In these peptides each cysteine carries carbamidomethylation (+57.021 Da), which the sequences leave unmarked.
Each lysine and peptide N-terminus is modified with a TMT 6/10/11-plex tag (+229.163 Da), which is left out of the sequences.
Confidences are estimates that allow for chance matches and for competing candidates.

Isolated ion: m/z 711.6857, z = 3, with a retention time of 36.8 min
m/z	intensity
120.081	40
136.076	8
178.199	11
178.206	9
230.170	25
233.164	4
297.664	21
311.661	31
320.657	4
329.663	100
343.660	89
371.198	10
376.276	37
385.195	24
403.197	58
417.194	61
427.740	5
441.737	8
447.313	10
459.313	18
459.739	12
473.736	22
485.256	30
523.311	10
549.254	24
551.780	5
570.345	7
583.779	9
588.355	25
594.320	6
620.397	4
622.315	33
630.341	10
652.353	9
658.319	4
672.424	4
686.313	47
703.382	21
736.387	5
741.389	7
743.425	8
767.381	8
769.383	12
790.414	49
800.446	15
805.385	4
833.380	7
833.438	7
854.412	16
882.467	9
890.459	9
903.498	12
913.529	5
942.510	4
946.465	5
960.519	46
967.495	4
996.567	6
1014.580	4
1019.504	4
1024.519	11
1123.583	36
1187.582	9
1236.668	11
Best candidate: GM(+15.99)DHFLYGLSDEM(+15.99)K, probability 0.99
Mods: oxidation on M2 and oxidation on M13
Chemical formula: C88[13C]8H147N19[15N]2O29S2
Mass error: +1.3 ppm
From protein: Presequence protease, mitochondrial (Pitrm1, Q8K411)
Position in protein: 972-985
Observed mass: 2132.035 Da
Order not shown by the fragments: G1-D3
Fragment ions: 120.081: immonium F, 136.076: immonium Y, 230.170: tag ion, 343.660: b4^2+, 376.276: y1, 417.194: b5^2+, 459.313: y2-CH4SO, 473.736: b6^2+, 485.256: b3-CH4SO, 523.311: y2, 549.254: b3, 583.779: b8^2+, 588.355: y3-CH4SO, 622.315: b4-CH4SO, 652.353: y3, 658.319: a4, 686.313: b4, 703.382: y4-CH4SO, 767.381: y4, 769.383: b5-CH4SO, 790.414: y5-CH4SO, 805.385: a5, 833.380: b5, 854.412: y5, 882.467: b6-CH4SO, 903.498: y6-CH4SO, 946.465: b6, 960.519: y7-CH4SO, 967.495: y6, 1024.519: y7, 1123.583: y8-CH4SO, 1187.582: y8, 1236.668: y9-CH4SO
Likely interfering peptide: GAGTGGLGLTVEGPCEAK/3 at m/z 711.39, with 447.313: y2, 630.341: b6, 736.387: y4, 743.425: b7, 800.446: b8, 833.438: y5, 890.459: y6, 913.529: b9, 1014.580: b10, 1019.504: y7

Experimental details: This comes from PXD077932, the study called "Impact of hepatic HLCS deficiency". Derived from Mus musculus. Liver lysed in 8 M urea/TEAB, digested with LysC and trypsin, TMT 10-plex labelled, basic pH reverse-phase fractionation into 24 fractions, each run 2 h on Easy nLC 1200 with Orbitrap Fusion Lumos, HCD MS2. Sample details: run type: fraction series; material: liver; genotype: Hlcs floxed; time: 24 h fasted; tmt mix: eGFP-injected control and iCre-injected Hlcs liver knockout; fraction: 1. Proteins were proteolysed with trypsin. Instrument = Orbitrap Fusion Lumos; fragmentation = HCD.